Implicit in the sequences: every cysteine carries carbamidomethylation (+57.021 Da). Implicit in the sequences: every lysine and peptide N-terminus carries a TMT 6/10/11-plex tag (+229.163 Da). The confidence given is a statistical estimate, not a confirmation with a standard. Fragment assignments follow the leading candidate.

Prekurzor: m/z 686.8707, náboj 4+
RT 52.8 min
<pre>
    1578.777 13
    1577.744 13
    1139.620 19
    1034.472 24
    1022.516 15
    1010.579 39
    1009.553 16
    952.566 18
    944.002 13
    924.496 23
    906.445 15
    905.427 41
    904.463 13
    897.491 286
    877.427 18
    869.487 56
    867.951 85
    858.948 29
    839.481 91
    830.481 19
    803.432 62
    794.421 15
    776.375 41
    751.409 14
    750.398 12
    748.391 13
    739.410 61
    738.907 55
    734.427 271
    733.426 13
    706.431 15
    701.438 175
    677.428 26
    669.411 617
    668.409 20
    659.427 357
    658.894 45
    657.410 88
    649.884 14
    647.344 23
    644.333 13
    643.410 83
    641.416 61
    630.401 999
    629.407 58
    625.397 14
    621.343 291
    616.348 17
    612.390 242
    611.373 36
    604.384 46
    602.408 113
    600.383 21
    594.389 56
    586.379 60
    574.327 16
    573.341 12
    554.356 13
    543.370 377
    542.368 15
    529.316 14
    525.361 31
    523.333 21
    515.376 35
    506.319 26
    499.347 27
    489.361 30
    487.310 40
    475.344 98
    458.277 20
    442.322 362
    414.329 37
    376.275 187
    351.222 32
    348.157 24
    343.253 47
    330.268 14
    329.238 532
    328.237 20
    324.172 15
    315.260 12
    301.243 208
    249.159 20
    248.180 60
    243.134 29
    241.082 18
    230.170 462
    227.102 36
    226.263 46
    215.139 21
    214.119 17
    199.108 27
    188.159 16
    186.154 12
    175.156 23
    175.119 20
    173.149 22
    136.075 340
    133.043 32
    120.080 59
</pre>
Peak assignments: [(376.275, "y1"), (475.344, "y2"), (604.384, "y3"), (701.438, "y4"), (351.222, "y4++"), (830.481, "y5"), (658.894, "y7++"), (738.907, "y8++"), (803.432, "y9++"), (867.951, "y10++"), (924.496, "y11++"), (343.253, "b1"), (506.319, "b2"), (621.343, "b3"), (734.427, "b4"), (897.491, "b5"), (1010.579, "b6"), (1139.620, "b7"), (1022.516, "b12++"), (586.379, "y3-H2O"), (649.884, "y7-H2O++"), (794.421, "y9-H2O++"), (858.948, "y10-H2O++"), (315.260, "a1"), (706.431, "a4"), (616.348, "internal-EKE"), (776.375, "internal-ECEK"), (133.043, "C(cam) immonium"), (136.075, "Y immonium"), (230.170, "tag ion"), (739.410, "y8++ isotope")]
Peptide: LYDLYIEECEKEPEVK, probability 99%
Modified residues: only the fixed ones
Elemental formula: C116[13C]12H201N22[15N]3O38S
Theoretical neutral mass: 2743.4599 Da
Mass error: -2.2 ppm
Intensity explained: 35%
Backbone bonds with an ion: 14 of 15
Protein match: Transcription factor SPT20 homolog (SUPT20H, Q8NEM7)
Measured neutral mass: 2743.454 Da
Order not fixed by the main ion series: E10-K11

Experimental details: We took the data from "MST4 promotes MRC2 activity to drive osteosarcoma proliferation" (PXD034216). The sample analysed here came from Homo sapiens. Experimental condition: strain: SaOS-2; material: osteosarcoma cells; tmt mix: MST4 overexpression and empty vector control, three replicates each. Proteins were cut into peptides with trypsin. Mass spectrometer: Orbitrap Fusion. Fragmentation method: HCD.